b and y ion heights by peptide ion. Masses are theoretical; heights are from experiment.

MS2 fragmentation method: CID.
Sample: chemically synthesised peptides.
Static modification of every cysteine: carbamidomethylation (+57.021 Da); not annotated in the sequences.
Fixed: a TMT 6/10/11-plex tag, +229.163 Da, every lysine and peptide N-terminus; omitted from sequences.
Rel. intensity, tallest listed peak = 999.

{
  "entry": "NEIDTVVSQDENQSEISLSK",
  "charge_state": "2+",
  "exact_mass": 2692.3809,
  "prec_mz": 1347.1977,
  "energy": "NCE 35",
  "ms2": [[376.276,30,"y1+"],[463.308,150,"y2+"],[473.256,240,"b2+"],[576.392,110,"y3+"],[586.340,170,"b3+"],[663.424,410,"y4+"],[701.367,999,"b4+"],[776.508,220,"y5+"],[802.414,360,"b5+"],[803.910,90,"y12++"],[896.960,20,"y14++"],[901.483,599,"b6+"],[905.551,110,"y6+"],[992.583,230,"y7+"],[1000.551,819,"b7+"],[1087.583,160,"b8+"],[1120.641,110,"y8+"],[1215.642,110,"b9+"],[1234.684,250,"y9+"],[1330.669,320,"b10+"],[1363.727,420,"y10+"],[1459.711,140,"b11+"],[1478.754,290,"y11+"],[1573.754,100,"b12+"],[1606.812,110,"y12+"],[1693.844,739,"y13+"],[1701.813,100,"b13+"],[1788.845,40,"b14+"],[1792.913,470,"y14+"],[1891.981,90,"y15+"],[1917.887,130,"b15+"],[1993.029,430,"y16+"]]
}

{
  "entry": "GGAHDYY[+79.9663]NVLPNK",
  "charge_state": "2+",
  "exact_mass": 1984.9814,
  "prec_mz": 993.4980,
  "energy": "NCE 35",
  "ms2": [[344.213,20,"b2+"],[376.276,180,"y1+"],[415.250,70,"b3+"],[415.703,30,"b6++"],[490.319,30,"y2+"],[552.309,70,"b4+"],[587.371,999,"y3+"],[660.334,30,"y8++"],[667.336,390,"b5+"],[700.456,210,"y4+"],[748.842,30,"b11++"],[786.376,40,"y10++"],[799.524,70,"y5+"],[805.864,20,"b12++"],[830.399,90,"b6+"],[850.406,20,"y12++"],[913.567,160,"y6+"],[1073.429,70,"b7+"],[1156.596,50,"y7+"],[1187.472,50,"b8+"],[1286.540,180,"b9+"],[1319.660,240,"y8+"],[1399.625,559,"b10+"],[1434.687,70,"y9+"],[1496.677,30,"b11+"],[1571.746,20,"y10+"],[1610.720,60,"b12+"],[1642.783,20,"y11+"],[1699.804,30,"y12+"]]
}

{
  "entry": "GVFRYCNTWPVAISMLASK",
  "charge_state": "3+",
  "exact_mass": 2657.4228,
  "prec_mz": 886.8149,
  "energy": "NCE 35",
  "ms2": [[345.218,10,"b4++"],[376.276,220,"y1+"],[386.260,20,"b2+"],[426.750,20,"b5++"],[433.254,10,"y6++"],[463.308,120,"y2+"],[489.796,70,"y7++"],[533.328,20,"b3+"],[534.345,170,"y3+"],[574.849,40,"y9++"],[614.311,70,"b8++"],[623.376,20,"y10++"],[647.429,170,"y4+"],[689.430,30,"b4+"],[707.350,150,"b9++"],[716.415,20,"y11++"],[755.877,599,"b10++"],[778.469,110,"y5+"],[805.411,300,"b11++"],[823.961,80,"y13++"],[840.930,549,"b12++"],[852.493,40,"b5+"],[865.501,999,"y6+"],[897.472,140,"b13++"],[940.988,120,"b14++"],[978.586,120,"y7+"],[985.508,10,"y15++"],[1006.508,120,"b15++"],[1012.524,30,"b6+"],[1049.623,80,"y8+"],[1063.050,90,"b16++"],[1063.558,160,"y16++"],[1098.568,170,"b17++"],[1126.567,10,"b7+"],[1137.092,20,"y17++"],[1142.084,70,"b18++"],[1148.691,30,"y9+"],[1186.626,10,"y18++"],[1227.614,40,"b8+"],[1245.744,100,"y10+"],[1413.693,70,"b9+"],[1431.823,20,"y11+"],[1510.746,10,"b10+"],[1609.815,20,"b11+"]]
}

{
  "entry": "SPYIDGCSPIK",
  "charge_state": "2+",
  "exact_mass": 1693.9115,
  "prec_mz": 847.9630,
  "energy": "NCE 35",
  "ms2": [[317.202,160,"b1+"],[376.276,210,"y1+"],[489.360,50,"y2+"],[577.318,110,"b3+"],[586.413,320,"y3+"],[673.445,180,"y4+"],[690.402,220,"b4+"],[805.429,949,"b5+"],[833.475,60,"y5+"],[862.451,30,"b6+"],[890.497,999,"y6+"],[1005.524,260,"y7+"],[1022.481,80,"b7+"],[1109.513,110,"b8+"],[1118.608,90,"y8+"],[1206.566,10,"b9+"],[1281.671,30,"y9+"],[1319.650,130,"b10+"],[1378.724,390,"y10+"]]
}

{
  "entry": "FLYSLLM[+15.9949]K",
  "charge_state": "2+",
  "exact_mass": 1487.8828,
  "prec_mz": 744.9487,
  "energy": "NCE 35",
  "ms2": [[375.243,28,"y4++"],[376.276,444,"y1+"],[377.239,833,"b1+"],[490.323,860,"b2+"],[500.291,28,"y6++"],[523.311,305,"y2+"],[556.833,28,"y7++"],[636.395,416,"y3+"],[653.386,999,"b3+"],[749.479,55,"y4+"],[836.511,666,"y5+"],[853.502,666,"b5+"],[966.586,694,"b6+"],[999.575,638,"y6+"],[1112.659,472,"y7+"],[1113.622,305,"b7+"]]
}

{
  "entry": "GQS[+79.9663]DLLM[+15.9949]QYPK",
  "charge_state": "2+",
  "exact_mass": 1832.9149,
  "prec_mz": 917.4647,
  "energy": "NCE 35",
  "ms2": [[287.192,49,"b1+"],[376.276,353,"y1+"],[415.250,122,"b2+"],[456.247,12,"y5++"],[473.328,999,"y2+"],[582.249,37,"b3+"],[636.392,280,"y3+"],[697.276,366,"b4+"],[764.450,195,"y4+"],[774.373,37,"y10++"],[810.360,183,"b5+"],[923.444,98,"b6+"],[1024.570,122,"y6+"],[1070.479,110,"b7+"],[1137.654,414,"y7+"],[1198.538,122,"b8+"],[1252.681,231,"y8+"],[1361.601,317,"b9+"],[1419.679,37,"y9+"],[1458.654,49,"b10+"]]
}

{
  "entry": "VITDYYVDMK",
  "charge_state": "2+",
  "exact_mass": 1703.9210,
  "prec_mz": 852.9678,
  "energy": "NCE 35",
  "ms2": [[329.239,240,"b1+"],[376.276,130,"y1+"],[442.323,190,"b2+"],[507.316,999,"y2+"],[543.370,90,"b3+"],[622.343,200,"y3+"],[658.397,849,"b4+"],[721.412,140,"y4+"],[821.461,370,"b5+"],[884.475,170,"y5+"],[984.524,200,"b6+"],[1047.538,669,"y6+"],[1083.592,150,"b7+"],[1162.565,150,"y7+"],[1198.619,749,"b8+"],[1263.613,270,"y8+"],[1329.660,50,"b9+"],[1376.697,270,"y9+"]]
}